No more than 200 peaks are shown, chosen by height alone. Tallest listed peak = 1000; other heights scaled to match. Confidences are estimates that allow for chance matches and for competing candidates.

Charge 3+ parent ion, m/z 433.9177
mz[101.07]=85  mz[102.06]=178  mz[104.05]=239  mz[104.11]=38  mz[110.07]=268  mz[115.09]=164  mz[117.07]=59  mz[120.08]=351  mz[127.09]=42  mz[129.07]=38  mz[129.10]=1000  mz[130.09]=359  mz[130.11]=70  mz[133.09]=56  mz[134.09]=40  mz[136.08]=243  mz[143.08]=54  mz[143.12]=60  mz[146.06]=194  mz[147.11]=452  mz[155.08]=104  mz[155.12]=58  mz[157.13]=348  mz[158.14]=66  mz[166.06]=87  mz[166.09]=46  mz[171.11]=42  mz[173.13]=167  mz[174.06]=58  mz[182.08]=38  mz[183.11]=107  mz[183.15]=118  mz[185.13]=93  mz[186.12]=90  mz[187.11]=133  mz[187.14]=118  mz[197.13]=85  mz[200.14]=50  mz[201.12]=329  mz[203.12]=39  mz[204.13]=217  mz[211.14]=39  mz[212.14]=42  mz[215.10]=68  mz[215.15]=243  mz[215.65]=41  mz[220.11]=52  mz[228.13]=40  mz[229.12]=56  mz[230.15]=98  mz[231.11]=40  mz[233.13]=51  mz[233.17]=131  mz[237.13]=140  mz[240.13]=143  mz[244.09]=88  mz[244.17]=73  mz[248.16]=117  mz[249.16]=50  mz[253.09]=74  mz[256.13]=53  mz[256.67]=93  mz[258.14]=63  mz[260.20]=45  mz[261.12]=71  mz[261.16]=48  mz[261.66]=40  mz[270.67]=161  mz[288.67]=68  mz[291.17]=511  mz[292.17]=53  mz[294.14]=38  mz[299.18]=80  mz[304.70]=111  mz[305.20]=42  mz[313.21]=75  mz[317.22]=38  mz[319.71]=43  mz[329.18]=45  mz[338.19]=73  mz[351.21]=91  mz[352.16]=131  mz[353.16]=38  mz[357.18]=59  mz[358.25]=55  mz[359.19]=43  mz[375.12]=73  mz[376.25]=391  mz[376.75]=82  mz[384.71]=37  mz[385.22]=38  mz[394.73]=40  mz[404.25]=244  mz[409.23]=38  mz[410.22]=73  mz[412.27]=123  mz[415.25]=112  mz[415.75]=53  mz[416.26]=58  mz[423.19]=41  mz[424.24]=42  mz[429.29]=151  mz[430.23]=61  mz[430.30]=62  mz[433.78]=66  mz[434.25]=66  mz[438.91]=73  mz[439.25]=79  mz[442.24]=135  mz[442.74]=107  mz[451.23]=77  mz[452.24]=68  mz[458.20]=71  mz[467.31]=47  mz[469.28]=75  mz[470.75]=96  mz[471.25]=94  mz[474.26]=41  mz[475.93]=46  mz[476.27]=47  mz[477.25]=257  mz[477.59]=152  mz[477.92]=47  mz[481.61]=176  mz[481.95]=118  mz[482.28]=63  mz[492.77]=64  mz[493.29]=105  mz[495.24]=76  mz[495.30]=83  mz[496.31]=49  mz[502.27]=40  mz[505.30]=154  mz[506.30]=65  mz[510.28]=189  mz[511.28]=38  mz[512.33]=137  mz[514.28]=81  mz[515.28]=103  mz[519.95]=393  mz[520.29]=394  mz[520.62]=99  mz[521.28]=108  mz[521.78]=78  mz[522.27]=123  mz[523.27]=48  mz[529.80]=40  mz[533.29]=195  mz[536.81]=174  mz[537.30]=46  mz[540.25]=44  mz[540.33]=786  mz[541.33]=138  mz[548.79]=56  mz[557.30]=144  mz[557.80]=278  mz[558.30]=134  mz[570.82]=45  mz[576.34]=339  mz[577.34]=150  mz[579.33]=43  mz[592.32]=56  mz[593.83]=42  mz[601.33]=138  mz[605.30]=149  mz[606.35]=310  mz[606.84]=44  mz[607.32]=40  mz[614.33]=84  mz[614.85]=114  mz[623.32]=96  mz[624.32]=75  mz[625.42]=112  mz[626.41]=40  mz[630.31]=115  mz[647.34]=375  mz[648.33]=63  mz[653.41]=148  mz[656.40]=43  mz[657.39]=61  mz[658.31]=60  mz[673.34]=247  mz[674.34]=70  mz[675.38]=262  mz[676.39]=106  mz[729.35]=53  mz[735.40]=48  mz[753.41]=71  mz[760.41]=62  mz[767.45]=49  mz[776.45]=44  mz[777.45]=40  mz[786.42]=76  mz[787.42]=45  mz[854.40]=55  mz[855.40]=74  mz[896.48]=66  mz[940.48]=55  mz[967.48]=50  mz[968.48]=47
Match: AARLQINELSGK
Conf.: 99%
Modifications: none
Calculated mass: 1298.7306 Da
Error: +0.5 ppm
Explained intensity: 31%
Source protein: Microtubule cross-linking factor 3 (MTCL3, Q5TF21)
Location: 707-718
Measured neutral mass: 1298.731 Da
Annotated peaks: immonium Q 101.07 | immonium E 102.06 | a2 115.09 | y1-18 129.10 | y1-17 130.09 | y1-18 13C 130.11 | b2 143.08 | y1 147.11 | y2-18 186.12 | y2-17 187.11 | y2 204.13 | y5-18(2+) 258.14 | b5(2+) 270.67 | y3 291.17 | y3 13C 292.17 | b3 299.18 | INE internal 357.18 | y4 404.25 | b4 412.27 | ARLQ internal 469.28 | y9-17(2+) 492.77 | b9(2+) 505.30 | a5 512.33 | y5-18 515.28 | y5 533.29 | b5 540.33 | b5 13C 541.33 | y10-17(2+) 570.82 | y10(2+) 579.33 | y11-17(2+) 606.35 | y11(2+) 614.85 | a6 625.42 | y6-17 630.31 | y6 647.34 | b6 653.41 | b7 767.45

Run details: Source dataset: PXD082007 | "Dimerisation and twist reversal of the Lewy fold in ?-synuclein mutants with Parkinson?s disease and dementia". The sample is from Homo sapiens. Sample details: material: brain; extract: sarkosyl-insoluble fraction; method: label-free LC-MS/MS, Q Exactive Plus. The peptides result from digestion with trypsin. Fragmentation technique: HCD.